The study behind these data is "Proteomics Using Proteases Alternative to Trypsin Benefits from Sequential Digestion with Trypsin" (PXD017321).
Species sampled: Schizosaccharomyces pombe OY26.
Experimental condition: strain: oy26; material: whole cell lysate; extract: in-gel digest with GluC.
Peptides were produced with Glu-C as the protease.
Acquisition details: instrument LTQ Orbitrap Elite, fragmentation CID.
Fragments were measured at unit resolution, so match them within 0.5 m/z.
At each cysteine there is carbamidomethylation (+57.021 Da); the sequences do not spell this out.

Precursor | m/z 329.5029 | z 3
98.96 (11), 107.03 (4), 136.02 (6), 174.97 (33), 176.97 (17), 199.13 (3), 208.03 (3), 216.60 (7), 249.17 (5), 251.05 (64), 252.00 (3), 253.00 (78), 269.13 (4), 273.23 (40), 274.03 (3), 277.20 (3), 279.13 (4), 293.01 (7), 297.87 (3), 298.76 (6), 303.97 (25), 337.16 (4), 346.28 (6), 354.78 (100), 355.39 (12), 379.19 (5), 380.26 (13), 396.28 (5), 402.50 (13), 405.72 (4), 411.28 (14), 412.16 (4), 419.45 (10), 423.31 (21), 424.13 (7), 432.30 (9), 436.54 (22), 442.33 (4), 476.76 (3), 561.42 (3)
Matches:
  DYYLKRE: very high
Formula: C45H67N11O14
Calculated mass: 985.4869 Da
Precursor error: -0.0 ppm
Intensity explained: 49%
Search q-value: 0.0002
Order not fixed by the main ion series: R6-E7
Explained peaks: imm. Y 136.02 | a2 251.05 | y4++ 273.23 | b2 279.13 | y2 303.97 | y5++ 354.78 | b6-H2O++ 411.28 | y3 432.30 | y6++ 436.54 | b3 442.33